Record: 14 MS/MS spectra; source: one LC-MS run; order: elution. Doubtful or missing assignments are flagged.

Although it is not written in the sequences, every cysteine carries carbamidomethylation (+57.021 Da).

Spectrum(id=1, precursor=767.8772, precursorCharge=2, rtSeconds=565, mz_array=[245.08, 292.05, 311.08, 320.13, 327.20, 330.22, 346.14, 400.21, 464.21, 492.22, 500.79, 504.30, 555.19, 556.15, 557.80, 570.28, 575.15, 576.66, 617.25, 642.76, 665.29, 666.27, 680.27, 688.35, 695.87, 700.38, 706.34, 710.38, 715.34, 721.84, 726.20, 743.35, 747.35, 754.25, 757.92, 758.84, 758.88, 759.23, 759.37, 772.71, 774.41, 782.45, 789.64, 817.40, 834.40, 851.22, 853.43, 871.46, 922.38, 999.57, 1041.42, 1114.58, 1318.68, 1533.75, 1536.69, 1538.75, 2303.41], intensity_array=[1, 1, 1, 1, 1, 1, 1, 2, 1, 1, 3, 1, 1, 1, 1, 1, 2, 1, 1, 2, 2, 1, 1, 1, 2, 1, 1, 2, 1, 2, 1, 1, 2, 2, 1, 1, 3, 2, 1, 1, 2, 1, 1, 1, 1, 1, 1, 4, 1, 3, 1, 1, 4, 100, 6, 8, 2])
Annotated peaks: 346.14 (b3-H2O); 557.80 (y10++); 710.38 (y13++); 743.35 (b7-H2O); 758.88 (precursor-H2O++); 759.37 (precursor-NH3++); 774.41 (y7); 871.46 (y8); 999.57 (y9); 1114.58 (y10); 1318.68 (y12)
Potential peptides:
1. DTFGDKPSESKPAR 0.85
Modified residues: none
Molecular formula: C65H103N19O24
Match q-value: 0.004
Protein match: ATP-dependent RNA helicase (EDS130_LOCUS14488, A0A814G527)
Neutral mass: 1533.740 Da

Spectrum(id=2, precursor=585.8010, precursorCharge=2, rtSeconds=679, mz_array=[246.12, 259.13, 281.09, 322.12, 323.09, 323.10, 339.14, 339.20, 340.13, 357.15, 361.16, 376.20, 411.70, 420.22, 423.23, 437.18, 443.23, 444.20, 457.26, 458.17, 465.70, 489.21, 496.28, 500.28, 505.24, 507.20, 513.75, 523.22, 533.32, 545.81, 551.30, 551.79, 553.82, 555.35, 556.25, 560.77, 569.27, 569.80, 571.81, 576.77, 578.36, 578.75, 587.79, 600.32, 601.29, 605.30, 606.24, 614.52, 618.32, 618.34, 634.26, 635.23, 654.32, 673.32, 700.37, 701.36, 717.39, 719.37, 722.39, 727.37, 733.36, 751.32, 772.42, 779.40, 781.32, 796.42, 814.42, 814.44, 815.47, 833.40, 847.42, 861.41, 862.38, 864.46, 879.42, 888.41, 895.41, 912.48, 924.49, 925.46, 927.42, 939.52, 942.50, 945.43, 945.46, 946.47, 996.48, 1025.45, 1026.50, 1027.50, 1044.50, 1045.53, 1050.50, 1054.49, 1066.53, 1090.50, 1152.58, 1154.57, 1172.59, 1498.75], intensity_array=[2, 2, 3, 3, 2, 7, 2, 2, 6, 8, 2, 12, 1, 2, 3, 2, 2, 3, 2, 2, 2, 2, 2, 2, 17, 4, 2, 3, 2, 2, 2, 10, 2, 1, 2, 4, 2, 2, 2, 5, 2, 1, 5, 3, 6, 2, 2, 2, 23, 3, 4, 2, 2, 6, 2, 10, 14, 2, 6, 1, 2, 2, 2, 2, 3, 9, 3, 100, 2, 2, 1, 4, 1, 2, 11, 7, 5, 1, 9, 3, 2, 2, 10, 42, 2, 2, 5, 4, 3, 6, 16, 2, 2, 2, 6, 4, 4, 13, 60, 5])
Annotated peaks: 339.14 (b3-H2O); 340.13 (b3-NH3); 357.15 (b3); 376.20 (y3); 437.18 (b4-NH3); 505.24 (y4); 601.29 (y5-NH3); 618.32 (y5); 700.37 (y6-NH3); 717.39 (y6); 814.44 (y7); 924.49 (y8-H2O); 942.50 (y8); 996.48 (b9)
Potential peptides:
1. NNQPVLESNR 0.99
Modified residues: none
Molecular formula: C47H79N17O18
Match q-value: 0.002
Neutral mass: 1169.587 Da

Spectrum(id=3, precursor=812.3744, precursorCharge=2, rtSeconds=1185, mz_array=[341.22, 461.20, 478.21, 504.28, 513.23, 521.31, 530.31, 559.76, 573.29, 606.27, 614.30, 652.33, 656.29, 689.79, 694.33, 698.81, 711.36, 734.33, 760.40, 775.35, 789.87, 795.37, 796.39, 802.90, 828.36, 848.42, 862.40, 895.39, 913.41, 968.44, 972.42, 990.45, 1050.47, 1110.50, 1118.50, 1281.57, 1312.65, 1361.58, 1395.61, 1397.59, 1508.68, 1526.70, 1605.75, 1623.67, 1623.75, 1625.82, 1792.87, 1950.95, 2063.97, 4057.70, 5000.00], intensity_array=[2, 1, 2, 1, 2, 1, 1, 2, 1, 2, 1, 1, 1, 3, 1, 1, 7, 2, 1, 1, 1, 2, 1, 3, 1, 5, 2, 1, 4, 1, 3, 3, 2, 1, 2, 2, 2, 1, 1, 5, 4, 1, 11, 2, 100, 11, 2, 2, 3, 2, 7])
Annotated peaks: 652.33 (b5); 796.39 (b7); 828.36 (y7); 972.42 (y9); 1397.59 (y12); 1623.75 (precursor)
Potential peptides:
1. LIQCHGSFSSATCR 0.55
Neutral mass: 1622.734 Da

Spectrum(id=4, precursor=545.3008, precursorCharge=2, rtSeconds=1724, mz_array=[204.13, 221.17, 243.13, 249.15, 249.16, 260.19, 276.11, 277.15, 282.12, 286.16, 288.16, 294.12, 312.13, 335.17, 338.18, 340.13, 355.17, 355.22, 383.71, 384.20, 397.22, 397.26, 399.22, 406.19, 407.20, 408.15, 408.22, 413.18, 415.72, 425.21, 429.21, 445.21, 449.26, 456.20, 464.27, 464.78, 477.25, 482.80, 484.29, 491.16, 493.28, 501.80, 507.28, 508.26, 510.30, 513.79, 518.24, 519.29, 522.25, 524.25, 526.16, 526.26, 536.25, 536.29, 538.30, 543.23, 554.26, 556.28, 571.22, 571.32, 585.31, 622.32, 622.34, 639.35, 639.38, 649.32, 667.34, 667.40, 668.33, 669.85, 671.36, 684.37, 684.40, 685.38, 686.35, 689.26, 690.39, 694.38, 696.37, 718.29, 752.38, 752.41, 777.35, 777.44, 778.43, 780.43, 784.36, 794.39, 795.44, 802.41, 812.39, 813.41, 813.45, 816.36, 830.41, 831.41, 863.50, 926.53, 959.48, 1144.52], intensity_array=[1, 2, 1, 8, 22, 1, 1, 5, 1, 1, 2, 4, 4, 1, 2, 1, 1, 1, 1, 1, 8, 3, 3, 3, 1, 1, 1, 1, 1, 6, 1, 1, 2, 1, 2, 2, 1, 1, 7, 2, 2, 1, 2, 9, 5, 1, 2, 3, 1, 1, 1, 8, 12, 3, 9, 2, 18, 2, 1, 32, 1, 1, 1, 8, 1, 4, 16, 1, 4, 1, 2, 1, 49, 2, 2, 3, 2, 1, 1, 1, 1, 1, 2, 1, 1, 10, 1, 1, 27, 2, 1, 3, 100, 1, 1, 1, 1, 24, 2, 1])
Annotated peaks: -
Potential peptides: no reliable match
Neutral mass: 1088.587 Da

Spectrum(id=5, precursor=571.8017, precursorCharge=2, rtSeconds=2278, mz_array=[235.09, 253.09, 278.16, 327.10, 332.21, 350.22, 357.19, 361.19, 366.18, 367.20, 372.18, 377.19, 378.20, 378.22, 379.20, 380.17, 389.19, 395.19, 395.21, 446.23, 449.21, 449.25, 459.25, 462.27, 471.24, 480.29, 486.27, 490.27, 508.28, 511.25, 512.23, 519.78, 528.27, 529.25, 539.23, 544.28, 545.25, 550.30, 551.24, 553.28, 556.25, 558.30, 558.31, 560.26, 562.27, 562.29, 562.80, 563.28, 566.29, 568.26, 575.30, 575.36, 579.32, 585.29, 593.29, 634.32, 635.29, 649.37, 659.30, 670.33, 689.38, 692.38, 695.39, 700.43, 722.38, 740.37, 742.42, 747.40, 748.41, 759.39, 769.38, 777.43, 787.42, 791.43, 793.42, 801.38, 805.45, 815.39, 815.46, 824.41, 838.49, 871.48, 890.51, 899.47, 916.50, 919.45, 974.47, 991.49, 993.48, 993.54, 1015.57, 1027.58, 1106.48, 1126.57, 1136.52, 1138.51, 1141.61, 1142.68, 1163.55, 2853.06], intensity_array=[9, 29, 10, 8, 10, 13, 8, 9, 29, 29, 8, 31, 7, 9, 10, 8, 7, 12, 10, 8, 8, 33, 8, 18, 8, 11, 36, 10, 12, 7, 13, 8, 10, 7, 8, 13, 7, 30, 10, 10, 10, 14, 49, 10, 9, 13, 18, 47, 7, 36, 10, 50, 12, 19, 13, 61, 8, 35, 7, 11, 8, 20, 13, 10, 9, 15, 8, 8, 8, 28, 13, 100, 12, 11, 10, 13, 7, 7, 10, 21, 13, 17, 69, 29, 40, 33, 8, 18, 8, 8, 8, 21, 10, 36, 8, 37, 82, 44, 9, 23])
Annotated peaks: 235.09 (b2-H2O); 253.09 (b2); 366.18 (b3); 550.30 (y4); 562.80 (precursor-H2O++); 563.28 (precursor-NH3++); 575.30 (b5-H2O); 593.29 (b5); 649.37 (y5); 740.37 (b6); 777.43 (y6); 890.51 (y7); 1027.58 (y8)
Potential peptides:
1. DHIQVFIDR 0.85
Modified residues: none
Molecular formula: C51H79N15O15
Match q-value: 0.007
Neutral mass: 1141.589 Da

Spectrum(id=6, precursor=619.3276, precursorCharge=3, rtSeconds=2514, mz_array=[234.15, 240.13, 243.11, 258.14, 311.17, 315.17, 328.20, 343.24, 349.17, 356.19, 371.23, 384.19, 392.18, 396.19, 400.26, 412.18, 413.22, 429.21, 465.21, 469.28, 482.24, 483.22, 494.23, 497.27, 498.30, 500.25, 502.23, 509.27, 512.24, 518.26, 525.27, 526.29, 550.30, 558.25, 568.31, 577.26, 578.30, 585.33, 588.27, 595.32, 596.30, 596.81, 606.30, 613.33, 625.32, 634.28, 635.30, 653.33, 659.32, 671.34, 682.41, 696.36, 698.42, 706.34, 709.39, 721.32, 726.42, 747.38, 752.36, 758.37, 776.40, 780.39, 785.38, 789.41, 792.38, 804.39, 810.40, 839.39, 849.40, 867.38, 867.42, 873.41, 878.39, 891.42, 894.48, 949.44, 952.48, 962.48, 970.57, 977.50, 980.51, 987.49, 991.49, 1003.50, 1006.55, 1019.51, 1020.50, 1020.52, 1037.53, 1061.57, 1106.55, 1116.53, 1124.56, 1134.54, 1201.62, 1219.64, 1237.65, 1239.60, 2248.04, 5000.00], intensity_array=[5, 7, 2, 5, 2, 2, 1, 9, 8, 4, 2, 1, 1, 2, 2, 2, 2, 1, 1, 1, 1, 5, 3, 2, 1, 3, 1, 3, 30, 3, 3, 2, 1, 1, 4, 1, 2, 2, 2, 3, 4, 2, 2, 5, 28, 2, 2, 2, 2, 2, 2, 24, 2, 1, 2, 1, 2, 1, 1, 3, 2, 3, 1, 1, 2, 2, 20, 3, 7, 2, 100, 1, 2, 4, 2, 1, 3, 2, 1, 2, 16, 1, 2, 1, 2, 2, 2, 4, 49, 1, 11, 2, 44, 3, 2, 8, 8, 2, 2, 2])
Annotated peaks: 234.15 (y2); 482.24 (b8-NH3++); 706.34 (y6); 962.48 (b8-H2O); 977.50 (y9); 980.51 (b8); 1019.51 (b9-H2O); 1020.52 (b9-NH3); 1037.53 (b9); 1106.55 (y10-H2O); 1124.56 (y10); 1219.64 (y11-H2O); 1237.65 (y11)
Potential peptides:
1. [+42.0106]-SVFSRLFTGICSPKSK 0.85
Modified residues: acetylation on the N-terminus
Molecular formula: C83H134N22O24S
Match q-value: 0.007
Protein match: NAD(P)(+)--arginine ADP-ribosyltransferase (XAT740_LOCUS24259, A0A814XCN7)
Neutral mass: 1854.961 Da

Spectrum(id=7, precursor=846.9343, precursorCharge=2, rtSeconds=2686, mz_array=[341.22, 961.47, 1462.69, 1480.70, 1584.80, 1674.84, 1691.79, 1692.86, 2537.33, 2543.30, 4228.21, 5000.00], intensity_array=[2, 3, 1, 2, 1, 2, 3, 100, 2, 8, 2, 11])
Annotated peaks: 341.22 (b3); 961.47 (y8); 1462.69 (y12-H2O); 1480.70 (y12); 1692.86 (precursor)
Potential peptides:
1. VIQLYDDTGELRDR 0.60
Neutral mass: 1691.854 Da

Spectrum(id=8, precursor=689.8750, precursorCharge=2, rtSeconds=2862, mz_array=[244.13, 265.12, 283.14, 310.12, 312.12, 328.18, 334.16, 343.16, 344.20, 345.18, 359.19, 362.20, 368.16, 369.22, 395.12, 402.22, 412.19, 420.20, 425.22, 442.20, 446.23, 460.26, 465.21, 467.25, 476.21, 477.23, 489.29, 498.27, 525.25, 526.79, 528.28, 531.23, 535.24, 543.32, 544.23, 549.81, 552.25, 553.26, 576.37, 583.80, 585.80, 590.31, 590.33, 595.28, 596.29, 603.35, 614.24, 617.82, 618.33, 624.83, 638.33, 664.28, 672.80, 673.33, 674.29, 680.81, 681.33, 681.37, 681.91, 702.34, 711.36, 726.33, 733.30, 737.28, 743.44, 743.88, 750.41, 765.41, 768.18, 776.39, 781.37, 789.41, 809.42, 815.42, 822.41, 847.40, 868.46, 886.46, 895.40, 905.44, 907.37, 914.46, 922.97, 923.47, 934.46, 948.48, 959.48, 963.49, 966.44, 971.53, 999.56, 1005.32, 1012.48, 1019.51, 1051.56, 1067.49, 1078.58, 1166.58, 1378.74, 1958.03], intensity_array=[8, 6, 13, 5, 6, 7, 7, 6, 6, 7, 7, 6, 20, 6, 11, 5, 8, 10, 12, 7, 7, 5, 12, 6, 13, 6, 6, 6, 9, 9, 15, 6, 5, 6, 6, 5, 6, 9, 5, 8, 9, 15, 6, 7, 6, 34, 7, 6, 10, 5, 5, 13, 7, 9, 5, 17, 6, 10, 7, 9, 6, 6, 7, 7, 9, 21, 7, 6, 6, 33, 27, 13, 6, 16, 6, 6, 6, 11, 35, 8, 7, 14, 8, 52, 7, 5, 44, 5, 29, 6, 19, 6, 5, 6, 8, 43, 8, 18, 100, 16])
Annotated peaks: 344.20 (y3-H2O); 362.20 (y3); 477.23 (y4); 583.80 (y9++); 590.31 (y5); 603.35 (b5); 624.83 (y10-NH3++); 681.37 (precursor-NH3++); 776.39 (y6); 923.47 (y7); 1051.56 (y8); 1166.58 (y9); 1378.74 (precursor)
Potential peptides:
1. LVDKFWLDQSK 0.98
Modified residues: none
Molecular formula: C65H99N15O18
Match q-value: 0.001
Protein match: AD domain-containing protein (B3G4T4)
Neutral mass: 1377.735 Da

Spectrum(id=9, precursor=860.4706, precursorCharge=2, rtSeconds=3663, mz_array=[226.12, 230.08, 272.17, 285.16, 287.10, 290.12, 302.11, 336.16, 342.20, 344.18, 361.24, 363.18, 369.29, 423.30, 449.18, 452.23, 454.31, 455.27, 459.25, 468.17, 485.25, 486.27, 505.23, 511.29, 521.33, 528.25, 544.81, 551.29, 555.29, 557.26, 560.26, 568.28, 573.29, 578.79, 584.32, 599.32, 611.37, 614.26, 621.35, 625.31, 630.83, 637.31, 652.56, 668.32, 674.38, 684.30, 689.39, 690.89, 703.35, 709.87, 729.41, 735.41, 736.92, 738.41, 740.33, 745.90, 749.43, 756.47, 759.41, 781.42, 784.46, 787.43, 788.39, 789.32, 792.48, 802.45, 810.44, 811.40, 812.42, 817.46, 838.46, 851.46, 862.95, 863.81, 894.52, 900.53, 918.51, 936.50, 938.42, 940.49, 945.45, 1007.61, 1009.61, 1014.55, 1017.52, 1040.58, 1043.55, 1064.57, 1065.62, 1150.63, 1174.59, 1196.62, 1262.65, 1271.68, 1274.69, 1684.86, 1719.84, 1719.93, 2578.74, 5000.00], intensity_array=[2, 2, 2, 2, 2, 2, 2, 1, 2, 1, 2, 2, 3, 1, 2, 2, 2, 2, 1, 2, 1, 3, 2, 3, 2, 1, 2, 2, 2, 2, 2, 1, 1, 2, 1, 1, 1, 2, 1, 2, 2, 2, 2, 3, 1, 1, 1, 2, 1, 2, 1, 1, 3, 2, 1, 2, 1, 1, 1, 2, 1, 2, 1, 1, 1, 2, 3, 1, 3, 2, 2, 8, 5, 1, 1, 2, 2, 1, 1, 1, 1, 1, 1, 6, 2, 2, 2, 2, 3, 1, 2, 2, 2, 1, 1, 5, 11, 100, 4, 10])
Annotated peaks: 272.17 (y2); 336.16 (b3); 555.29 (y5-NH3); 560.26 (b5-H2O); 851.46 (precursor-H2O++); 1014.55 (y9); 1262.65 (b11); 1271.68 (y11)
Potential peptides:
1. TFSLEKDLITNVSPR 0.35
Neutral mass: 1718.927 Da

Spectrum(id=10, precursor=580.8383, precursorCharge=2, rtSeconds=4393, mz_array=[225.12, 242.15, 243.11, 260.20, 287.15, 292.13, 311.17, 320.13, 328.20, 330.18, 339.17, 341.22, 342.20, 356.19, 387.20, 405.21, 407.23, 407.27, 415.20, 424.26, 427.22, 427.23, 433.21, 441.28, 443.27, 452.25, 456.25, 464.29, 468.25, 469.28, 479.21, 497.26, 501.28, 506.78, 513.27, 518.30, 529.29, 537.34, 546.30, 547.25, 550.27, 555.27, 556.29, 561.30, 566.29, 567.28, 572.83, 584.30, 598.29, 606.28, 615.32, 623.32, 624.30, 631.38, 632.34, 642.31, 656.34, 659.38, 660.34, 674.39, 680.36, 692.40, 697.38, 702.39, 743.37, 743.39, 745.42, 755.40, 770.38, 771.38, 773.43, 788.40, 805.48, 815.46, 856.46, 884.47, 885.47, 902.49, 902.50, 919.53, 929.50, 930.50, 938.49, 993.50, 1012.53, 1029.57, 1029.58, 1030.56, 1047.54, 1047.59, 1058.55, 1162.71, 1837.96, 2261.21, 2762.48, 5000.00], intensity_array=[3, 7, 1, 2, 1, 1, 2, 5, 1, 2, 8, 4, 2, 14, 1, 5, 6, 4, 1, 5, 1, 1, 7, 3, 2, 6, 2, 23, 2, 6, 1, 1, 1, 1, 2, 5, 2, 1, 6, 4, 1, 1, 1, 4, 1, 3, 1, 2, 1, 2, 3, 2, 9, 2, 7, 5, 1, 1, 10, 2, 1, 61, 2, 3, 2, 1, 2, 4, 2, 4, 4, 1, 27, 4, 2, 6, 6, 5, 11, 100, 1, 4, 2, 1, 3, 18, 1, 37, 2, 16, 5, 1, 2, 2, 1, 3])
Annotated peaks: 225.12 (b2-NH3); 242.15 (b2); 243.11 (QN internal); 260.20 (y2); 320.13 (DGF internal); 328.20 (a3); 339.17 (b3-NH3); 341.22 (NLL internal); 342.20 (LLD internal); 356.19 (b3); 407.27 (y3); 433.21 (LDGF internal); 441.28 (a4); 452.25 (b4-NH3); 456.25 (NLLD internal); 464.29 (y4); 469.28 (b4); 561.30 (y5-H2O); 674.39 (y6-H2O); 680.36 (b6-NH3); 692.40 (y6); 697.38 (b6); 805.48 (y7); 902.50 (y8-NH3); 919.53 (y8); 1029.57 (y9-H2O); 1030.56 (y9-NH3); 1047.59 (y9)
Potential peptides:
1. LQNLLDGFIK 0.98
Modified residues: none
Molecular formula: C54H89N13O15
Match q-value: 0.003
Neutral mass: 1159.662 Da

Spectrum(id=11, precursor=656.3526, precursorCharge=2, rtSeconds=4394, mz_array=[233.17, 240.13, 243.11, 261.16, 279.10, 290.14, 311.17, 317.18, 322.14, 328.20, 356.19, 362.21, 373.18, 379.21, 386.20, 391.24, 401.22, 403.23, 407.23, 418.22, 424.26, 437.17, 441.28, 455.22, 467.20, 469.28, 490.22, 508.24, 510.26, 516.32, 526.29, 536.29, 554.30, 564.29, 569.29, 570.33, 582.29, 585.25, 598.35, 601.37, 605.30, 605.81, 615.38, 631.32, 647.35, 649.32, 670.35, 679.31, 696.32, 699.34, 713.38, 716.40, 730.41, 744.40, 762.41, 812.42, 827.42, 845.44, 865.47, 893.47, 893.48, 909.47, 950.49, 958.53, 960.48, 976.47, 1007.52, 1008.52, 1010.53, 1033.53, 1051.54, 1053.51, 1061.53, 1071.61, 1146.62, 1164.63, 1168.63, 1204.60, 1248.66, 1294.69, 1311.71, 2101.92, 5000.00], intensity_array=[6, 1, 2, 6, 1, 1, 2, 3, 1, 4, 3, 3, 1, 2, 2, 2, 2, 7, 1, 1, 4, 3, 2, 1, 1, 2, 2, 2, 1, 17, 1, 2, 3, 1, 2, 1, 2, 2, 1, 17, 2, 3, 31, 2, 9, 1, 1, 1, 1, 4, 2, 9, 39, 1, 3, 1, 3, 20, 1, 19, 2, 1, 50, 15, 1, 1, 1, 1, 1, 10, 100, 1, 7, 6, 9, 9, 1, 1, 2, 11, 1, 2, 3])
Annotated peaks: 233.17 (a2); 261.16 (b2); 279.10 (YD internal); 290.14 (y2); 322.14 (TGY internal); 362.21 (b3); 386.20 (y3-NH3); 401.22 (b4-H2O); 403.23 (y3); 437.17 (TGYD internal); 516.32 (y4); 554.30 (a5); 564.29 (b5-H2O); 582.29 (b5); 615.38 (y5); 647.35 (precursor-H2O++); 679.31 (b6-H2O); 713.38 (y6-NH3); 730.41 (y6); 893.47 (y7); 909.47 (b8); 950.49 (y8); 1033.53 (y9-H2O); 1051.54 (y9); 1146.62 (y10-H2O); 1164.63 (y10)
Potential peptides:
1. FLTGYDVLLDR 0.99
Modified residues: none
Molecular formula: C61H94N14O18
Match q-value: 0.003
Neutral mass: 1310.691 Da

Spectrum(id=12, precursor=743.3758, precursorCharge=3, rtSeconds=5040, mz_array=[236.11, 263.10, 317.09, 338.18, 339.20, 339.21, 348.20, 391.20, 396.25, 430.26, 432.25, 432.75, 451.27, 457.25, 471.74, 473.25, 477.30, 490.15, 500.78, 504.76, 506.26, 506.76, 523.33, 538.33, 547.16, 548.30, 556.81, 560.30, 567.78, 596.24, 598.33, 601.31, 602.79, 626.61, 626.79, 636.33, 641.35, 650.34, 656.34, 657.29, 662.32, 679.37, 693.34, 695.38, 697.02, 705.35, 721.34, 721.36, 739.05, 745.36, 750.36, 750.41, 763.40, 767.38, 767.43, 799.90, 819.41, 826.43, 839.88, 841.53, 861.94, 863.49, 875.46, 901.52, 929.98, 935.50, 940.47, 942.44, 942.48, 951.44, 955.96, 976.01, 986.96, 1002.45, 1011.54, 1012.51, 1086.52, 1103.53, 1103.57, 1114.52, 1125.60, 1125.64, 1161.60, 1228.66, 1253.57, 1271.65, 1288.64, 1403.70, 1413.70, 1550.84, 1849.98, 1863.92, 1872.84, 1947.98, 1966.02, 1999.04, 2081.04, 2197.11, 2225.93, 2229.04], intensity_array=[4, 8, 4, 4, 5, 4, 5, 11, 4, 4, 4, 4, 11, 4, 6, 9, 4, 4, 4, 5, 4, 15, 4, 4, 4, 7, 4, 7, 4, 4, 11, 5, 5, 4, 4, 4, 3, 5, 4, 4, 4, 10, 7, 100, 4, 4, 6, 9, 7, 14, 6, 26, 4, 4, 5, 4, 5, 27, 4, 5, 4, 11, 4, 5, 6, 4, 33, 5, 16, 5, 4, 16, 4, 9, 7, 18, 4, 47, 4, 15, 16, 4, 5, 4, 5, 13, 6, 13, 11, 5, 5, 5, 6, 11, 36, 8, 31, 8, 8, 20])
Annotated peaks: 263.10 (b2); 338.18 (y2); 348.20 (y5++); 391.20 (IYN internal); 451.27 (y3); 506.76 (b9++); 598.33 (y4); 636.33 (b11-NH3++); 679.37 (PDKPQI internal); 693.34 (b12-NH3++); 695.38 (y5); 767.38 (b13++); 826.43 (y6); 940.47 (y7); 1012.51 (b9); 1086.52 (y8-NH3); 1103.53 (y8); 1125.60 (b10); 1271.65 (b11-NH3); 1288.64 (b11); 1947.98 (y16-H2O); 1966.02 (y16); 2081.04 (y17)
Potential peptides:
1. FDPDKPQIAIYNMPFIYR 0.50
2. FDPEKPQVAIYNMPFIYR 0.35
More than one sequence is compatible with the scan.
Neutral mass: 2227.106 Da

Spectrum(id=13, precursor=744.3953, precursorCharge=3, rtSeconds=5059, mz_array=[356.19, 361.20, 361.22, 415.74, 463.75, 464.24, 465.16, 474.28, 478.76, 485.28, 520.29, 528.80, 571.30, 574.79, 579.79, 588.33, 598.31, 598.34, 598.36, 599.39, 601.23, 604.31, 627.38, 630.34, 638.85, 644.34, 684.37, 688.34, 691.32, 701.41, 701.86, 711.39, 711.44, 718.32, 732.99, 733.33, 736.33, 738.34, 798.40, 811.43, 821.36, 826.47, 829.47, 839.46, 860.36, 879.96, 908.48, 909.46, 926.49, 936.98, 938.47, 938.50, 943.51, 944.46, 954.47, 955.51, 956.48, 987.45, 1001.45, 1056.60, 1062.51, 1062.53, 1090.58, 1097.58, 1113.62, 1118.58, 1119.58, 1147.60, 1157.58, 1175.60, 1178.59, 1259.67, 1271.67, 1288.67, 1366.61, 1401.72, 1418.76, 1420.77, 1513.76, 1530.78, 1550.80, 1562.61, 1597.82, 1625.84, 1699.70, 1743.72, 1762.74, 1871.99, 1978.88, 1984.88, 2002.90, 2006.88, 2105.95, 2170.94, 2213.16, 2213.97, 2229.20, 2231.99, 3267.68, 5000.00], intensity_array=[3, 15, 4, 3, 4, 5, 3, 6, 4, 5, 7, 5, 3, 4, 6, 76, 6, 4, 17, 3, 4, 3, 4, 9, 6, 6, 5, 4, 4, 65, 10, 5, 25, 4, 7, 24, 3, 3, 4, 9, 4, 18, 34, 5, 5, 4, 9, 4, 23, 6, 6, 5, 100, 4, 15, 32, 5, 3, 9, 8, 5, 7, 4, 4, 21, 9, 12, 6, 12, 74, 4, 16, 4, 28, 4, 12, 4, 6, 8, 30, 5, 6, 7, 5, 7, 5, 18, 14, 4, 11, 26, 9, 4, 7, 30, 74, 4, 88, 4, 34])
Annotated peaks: 356.19 (QIN internal); 361.20 (y2); 463.75 (y7-NH3++); 520.29 (y8-NH3++); 528.80 (y8++); 579.79 (b10-NH3++); 630.34 (y10-NH3++); 638.85 (y10++); 826.47 (b7); 926.49 (y7-NH3); 938.47 (b8-NH3); 943.51 (y7); 955.51 (b8); 1056.60 (y8); 1090.58 (a9); 1113.62 (y9); 1118.58 (b9); 1119.58 (b9 M+1); 1147.60 (a10); 1157.58 (b10-H2O); 1175.60 (b10); 1259.67 (y10-NH3); 1271.67 (b11-NH3); 1288.67 (b11)
Potential peptides:
1. KLDELINEYGIRQINAWR 0.70
2. TMLELLNQLDGFEPKQNIK 0.05
More than one sequence is compatible with the scan.
Neutral mass: 2230.164 Da

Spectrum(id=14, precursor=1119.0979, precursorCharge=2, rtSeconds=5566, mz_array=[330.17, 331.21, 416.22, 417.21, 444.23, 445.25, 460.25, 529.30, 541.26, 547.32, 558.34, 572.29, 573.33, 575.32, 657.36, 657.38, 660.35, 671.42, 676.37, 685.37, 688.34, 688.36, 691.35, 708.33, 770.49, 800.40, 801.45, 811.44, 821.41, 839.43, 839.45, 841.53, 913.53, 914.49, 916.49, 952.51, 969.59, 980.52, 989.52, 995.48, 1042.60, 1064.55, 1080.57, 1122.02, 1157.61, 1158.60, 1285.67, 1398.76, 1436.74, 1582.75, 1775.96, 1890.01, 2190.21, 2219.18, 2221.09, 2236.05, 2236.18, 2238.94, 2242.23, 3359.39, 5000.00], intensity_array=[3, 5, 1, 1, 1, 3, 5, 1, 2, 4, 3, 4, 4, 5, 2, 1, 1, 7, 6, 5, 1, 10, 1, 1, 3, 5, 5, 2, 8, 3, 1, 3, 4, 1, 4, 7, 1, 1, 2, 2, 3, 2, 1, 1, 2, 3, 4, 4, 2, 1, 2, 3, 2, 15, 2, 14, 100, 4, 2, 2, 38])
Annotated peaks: 331.21 (y3); 460.25 (y4); 573.33 (y5); 688.36 (y6); 801.45 (y7); 1042.60 (y9); 1157.61 (y10); 1285.67 (y11); 1398.76 (y12)
Potential peptides:
1. LLSNM[+15.9949]TYLQDQLIDIEGVR 0.90
Modified residues: oxidation on M5
Molecular formula: C97H161N25O33S
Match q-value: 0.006
Protein match: Calcineurin-like phosphoesterase domain-containing protein (EDS130_LOCUS15370, A0A814HID0)
Neutral mass: 2236.181 Da

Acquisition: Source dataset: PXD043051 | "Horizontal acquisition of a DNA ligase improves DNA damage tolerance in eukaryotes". The sample is from Adineta vaga. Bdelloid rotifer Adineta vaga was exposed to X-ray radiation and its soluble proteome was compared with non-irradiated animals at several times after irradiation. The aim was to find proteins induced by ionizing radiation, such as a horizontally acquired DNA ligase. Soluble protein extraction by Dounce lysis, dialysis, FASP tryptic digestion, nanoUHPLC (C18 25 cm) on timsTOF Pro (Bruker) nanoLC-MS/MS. Sample conditions: material: whole animal soluble protein extract. The proteins were cleaved with trypsin. The mass spectrometer was timsTOF Pro.